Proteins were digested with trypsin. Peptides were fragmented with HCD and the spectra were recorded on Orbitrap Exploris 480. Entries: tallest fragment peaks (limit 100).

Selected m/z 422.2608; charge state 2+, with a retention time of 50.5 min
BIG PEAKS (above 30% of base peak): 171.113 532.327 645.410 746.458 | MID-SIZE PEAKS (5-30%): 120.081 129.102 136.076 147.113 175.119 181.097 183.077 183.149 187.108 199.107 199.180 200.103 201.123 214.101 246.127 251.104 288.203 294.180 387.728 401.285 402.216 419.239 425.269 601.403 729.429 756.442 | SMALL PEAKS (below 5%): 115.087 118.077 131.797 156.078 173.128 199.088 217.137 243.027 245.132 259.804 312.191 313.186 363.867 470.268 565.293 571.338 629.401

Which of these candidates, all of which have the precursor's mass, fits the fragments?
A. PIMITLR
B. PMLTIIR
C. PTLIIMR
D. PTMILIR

C fits best.

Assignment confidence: very strong, 98%
Fragment matches: 175.119 (y(1)), 419.239 (y(3)), 532.327 (y(4)), 645.410 (y(5)), 746.458 (y(6)), 199.107 (b(2)), 312.191 (b(3)), 425.269 (b(4)), 402.216 (y(3)-NH3), 729.429 (y(6)-NH3), 181.097 (b(2)-H2O), 294.180 (b(3)-H2O), 171.113 (a(2)), 217.137 (int IM-CO), 245.132 (int IM)